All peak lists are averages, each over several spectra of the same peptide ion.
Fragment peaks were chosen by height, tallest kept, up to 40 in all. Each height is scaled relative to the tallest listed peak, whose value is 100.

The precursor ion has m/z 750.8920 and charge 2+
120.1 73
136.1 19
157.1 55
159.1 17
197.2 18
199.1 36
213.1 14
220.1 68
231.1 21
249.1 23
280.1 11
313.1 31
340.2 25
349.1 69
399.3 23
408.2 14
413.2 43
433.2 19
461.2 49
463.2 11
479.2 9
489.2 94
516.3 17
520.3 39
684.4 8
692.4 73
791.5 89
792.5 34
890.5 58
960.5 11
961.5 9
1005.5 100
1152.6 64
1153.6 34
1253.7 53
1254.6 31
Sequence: C[+57.0215]STFDVVTAIIFK
ID confidence: near certain
Lower-ranked matches: none
Elemental formula: C69H109N15O20S
Calculated mass: 1499.7694 Da
Matched intensity: 58%
Residues the ladder does not order: C1-S2, T8-A9, I10-K13
Annotated peaks:
| m/z | ion |
|---|---|
| 520.3 | y4 |
| 692.4 | y6 |
| 791.5 | y7 |
| 890.5 | y8 |
| 1005.5 | y9 |
| 1152.6 | y10 |
| 1253.7 | y11 |
| 349.1 | b3 |
| 220.1 | a2 |
| 120.1 | imm F |
| 792.5 | y7 iso1 |
| 1153.6 | y10 iso1 |
| 1254.6 | y11 iso1 |

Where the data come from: Sample from Zea mays. How were the ions fragmented? By HCD. Fragments were measured at unit resolution, so match them within 0.5 m/z.